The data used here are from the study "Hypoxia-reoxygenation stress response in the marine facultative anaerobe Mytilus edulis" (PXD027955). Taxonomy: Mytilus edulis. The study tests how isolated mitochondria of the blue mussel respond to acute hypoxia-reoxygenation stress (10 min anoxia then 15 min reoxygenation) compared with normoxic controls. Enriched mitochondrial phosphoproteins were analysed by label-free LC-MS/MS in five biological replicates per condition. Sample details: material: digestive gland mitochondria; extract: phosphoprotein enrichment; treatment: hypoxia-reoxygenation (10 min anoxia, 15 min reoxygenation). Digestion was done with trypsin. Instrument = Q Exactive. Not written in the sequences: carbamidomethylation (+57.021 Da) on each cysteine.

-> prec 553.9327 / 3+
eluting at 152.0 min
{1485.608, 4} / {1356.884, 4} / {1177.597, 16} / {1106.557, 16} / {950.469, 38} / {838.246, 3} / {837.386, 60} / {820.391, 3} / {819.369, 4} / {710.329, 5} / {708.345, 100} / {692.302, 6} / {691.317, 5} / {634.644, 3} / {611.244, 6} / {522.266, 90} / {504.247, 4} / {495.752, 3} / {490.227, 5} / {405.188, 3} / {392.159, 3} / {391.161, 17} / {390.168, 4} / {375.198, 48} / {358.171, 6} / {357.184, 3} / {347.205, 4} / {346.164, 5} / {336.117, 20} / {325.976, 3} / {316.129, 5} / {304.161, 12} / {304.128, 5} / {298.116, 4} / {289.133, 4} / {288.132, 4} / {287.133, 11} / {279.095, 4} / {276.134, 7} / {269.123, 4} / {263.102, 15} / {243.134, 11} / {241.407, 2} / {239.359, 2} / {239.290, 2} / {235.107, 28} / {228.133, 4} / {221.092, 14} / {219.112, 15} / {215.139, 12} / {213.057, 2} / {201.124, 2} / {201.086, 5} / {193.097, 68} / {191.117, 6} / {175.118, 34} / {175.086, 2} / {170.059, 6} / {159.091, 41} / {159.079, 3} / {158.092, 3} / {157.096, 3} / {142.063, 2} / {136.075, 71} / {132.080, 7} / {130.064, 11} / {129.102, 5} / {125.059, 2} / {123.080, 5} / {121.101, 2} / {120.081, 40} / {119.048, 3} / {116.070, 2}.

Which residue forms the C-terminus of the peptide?
Arginine, i.e. R.

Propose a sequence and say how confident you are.
* GYDFAGVLEWFAER [99%]

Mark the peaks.
imm F 120.081
int GV-CO 129.102
imm Y 136.075
int GV 157.096
y(1)-NH3 158.092
imm W 159.091
y(1) 175.118
int FA-CO 191.117
a(2) 193.097
int AE 201.086
int LE-CO 215.139
int FA 219.112
b(2) 221.092
int AGV 228.133
int DF-CO 235.107
int LE 243.134
int DF 263.102
int FAG 276.134
int YD 279.095
y(2)-NH3 287.133
int EW-CO 288.132
int EW-H2O 298.116
y(2) 304.161
int EW 316.129
b(3) 336.117
y(5)-NH3 2+ 346.164
y(3)-H2O 357.184
y(3)-NH3 358.171
y(3) 375.198
int DFAG 391.161
y(4) 522.266
b(6) 611.244
y(5)-NH3 691.317
b(7)-H2O 692.302
y(5) 708.345
y(6)-H2O 819.369
y(6) 837.386
y(7) 950.469
y(9) 1106.557
y(10) 1177.597